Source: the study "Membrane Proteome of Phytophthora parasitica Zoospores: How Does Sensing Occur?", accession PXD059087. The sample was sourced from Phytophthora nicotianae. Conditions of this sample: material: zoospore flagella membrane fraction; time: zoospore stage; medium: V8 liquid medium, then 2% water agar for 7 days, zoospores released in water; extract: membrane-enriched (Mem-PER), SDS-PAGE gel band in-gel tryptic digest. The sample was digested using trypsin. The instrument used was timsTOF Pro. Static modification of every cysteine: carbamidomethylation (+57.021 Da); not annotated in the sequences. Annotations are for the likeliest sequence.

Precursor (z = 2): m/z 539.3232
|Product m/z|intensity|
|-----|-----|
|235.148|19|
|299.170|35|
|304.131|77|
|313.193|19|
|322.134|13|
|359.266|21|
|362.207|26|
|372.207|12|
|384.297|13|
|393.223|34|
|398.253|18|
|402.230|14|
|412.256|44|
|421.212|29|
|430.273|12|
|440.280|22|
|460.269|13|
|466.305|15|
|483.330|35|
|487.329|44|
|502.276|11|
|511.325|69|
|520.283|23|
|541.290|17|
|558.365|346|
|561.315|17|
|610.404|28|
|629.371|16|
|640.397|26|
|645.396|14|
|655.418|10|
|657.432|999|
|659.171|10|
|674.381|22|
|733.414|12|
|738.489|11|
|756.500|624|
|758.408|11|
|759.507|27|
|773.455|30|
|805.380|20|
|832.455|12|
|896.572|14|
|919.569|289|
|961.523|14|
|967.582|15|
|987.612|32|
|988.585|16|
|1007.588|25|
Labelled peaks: b3-H2O (304.131), b3 (322.134), y3 (359.266), internal YVV (362.207), internal VAQL (412.256), b4 (421.212), y4 (487.329), b5-H2O (502.276), b5 (520.283), y5 (558.365), y6-NH3 (640.397), y6 (657.432), y7 (756.500), b8 (832.455), y8 (919.569), y9-H2O (988.585)
First choice: ASYVVAQLVK
Confidence: 0.99
Modified residues: none; Precursor error: +8.2 ppm; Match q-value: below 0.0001